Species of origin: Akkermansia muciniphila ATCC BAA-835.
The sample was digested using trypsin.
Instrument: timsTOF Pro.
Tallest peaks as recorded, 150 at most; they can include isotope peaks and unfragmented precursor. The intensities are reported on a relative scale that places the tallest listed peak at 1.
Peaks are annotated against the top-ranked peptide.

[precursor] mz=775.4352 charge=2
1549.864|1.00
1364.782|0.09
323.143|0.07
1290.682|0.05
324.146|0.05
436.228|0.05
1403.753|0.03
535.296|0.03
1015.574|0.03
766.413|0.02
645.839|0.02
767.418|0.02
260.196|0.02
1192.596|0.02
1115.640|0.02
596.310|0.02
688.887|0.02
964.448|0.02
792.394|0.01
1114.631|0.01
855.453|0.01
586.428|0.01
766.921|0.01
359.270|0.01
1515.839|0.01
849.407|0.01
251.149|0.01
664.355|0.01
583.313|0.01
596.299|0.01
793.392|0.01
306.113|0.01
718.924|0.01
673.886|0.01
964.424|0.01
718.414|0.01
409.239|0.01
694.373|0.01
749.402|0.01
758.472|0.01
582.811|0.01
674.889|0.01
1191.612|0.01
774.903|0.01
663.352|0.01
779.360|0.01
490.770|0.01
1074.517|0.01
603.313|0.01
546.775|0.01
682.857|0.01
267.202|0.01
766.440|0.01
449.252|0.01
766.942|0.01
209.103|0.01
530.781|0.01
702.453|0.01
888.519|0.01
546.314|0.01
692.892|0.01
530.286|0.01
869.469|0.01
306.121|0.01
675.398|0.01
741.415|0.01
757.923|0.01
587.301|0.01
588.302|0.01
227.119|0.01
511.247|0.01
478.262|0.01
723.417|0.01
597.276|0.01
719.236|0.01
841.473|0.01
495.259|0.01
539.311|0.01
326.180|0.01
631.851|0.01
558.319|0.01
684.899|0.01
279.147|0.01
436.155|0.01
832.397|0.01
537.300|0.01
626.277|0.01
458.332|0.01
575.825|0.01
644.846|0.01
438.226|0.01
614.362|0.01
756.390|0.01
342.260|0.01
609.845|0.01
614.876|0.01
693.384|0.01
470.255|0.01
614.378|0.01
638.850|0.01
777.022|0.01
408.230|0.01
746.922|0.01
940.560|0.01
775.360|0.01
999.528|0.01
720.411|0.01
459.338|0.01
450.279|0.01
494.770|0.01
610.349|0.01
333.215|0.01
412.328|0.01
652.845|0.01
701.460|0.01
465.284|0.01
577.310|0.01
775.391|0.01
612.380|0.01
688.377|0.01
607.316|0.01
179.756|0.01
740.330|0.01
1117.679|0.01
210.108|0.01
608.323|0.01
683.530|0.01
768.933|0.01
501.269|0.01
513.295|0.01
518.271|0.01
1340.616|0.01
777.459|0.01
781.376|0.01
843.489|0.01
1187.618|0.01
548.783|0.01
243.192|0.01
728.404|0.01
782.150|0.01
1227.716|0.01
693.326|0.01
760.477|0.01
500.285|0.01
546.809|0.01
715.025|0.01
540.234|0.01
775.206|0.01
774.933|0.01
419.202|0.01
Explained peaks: {"260.196": "y2", "359.270": "y3", "458.332": "y4", "586.428": "y5", "701.460": "y6", "758.472": "y7", "1015.574": "y9", "1114.631": "y10", "1227.716": "y11", "614.362": "y11++", "1364.782": "y12", "718.414": "y13++", "323.143": "b3", "436.228": "b4", "535.296": "b5", "663.352": "b6", "792.394": "b7", "849.407": "b8", "964.448": "b9", "546.775": "b10++", "1191.612": "b11", "596.310": "b11++", "1290.682": "b12", "645.839": "b12++", "1403.753": "b13", "673.886": "y12-H2O++", "306.121": "b3-NH3", "419.202": "b4-NH3", "518.271": "b5-NH3", "832.397": "b8-NH3", "1074.517": "b10-H2O", "587.301": "b11-H2O++", "693.384": "b13-H2O++", "408.230": "a4", "766.440": "p-H2O++", "1549.864": "p", "470.255": "internal-LVQE", "766.942": "p-H2O++ isotope", "793.392": "b7 isotope", "1115.640": "y10 isotope"}
Possible identities:
1) NAHLVQEGDKVVLK, 99%
PTMs: none
Error: -4.2 ppm
Matched intensity: 72%
Bonds covered: 13 of 13
Protein: Outer membrane autotransporter barrel domain protein (Amuc_0584, B2UPE4)
Location: 1902-1915
Protein's organism: Akkermansia muciniphila
Order not shown by the fragments: none